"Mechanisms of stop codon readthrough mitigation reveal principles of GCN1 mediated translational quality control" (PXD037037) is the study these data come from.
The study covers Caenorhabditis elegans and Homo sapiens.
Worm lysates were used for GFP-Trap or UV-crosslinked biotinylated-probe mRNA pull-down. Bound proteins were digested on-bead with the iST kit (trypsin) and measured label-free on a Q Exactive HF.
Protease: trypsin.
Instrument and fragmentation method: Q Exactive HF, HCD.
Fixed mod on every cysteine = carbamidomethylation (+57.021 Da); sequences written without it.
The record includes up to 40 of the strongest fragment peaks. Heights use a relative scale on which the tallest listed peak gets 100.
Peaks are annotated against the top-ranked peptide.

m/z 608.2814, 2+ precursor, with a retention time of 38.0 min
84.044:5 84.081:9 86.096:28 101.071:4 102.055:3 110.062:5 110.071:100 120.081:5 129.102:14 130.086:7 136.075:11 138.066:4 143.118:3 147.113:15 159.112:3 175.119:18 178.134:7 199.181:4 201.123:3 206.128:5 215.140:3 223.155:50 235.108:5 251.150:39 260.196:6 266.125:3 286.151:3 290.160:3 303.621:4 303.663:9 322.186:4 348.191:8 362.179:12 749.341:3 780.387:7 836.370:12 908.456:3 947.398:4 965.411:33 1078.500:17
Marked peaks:
y1 +R: 175.119
y5: 749.341
y6 +S: 836.370
y7 +E: 965.411
y8 +L: 1078.500
b2 +HL: 251.150
y2-18: 286.151
y7-18: 947.398
b3-18: 362.179
a2: 223.155
Imm-E-18: 84.044
Imm-L/I: 86.096
Imm-E: 102.055
Imm-H: 110.071
Sequences that fit:
- HLESWCVQ[Deamidated]R (0.90)
Modified residues: deamidation on Q8; Chemical formula: C52H78N16O16S; Bonds covered: 5 of 8; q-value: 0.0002; Order not shown by the fragments: W5-Q8